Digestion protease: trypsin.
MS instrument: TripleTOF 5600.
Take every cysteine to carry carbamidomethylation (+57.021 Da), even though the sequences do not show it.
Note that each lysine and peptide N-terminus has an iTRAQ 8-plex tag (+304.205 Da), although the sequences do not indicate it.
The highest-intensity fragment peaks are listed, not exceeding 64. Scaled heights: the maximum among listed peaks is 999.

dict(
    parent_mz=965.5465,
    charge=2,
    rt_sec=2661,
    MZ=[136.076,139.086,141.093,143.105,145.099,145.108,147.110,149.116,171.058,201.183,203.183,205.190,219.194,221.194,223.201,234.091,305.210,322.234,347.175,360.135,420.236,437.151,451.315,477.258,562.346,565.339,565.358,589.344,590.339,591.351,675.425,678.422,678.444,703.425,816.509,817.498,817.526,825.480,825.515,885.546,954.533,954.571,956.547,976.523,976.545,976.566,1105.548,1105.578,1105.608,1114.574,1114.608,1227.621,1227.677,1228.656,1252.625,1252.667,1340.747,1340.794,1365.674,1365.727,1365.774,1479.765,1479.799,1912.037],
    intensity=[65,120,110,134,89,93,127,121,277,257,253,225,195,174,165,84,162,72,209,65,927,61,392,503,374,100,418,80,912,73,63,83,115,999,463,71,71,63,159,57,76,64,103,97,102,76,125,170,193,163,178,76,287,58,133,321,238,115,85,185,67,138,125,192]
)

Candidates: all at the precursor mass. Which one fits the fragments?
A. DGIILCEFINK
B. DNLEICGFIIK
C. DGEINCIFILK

A, peptide DGIILCEFINK. Matched b and y ions per candidate: 17 for A, 3 for B and 4 for C.

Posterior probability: 99%
Fragment matches: {"305.210": "whole tag", "420.236": "b1+", "451.315": "y1+", "477.258": "b2+", "562.346": "a3+", "565.358": "y2+", "590.339": "b3+", "678.444": "y3+", "703.425": "b4+", "816.509": "b5+", "825.515": "y4+", "954.533": "y5+", "956.547": "prec-H2O++", "976.545": "b6+", "1105.578": "b7+", "1114.574": "y6+", "1227.677": "y7+", "1252.667": "b8+", "1340.747": "y8+", "1365.727": "b9+", "1479.765": "b10+"}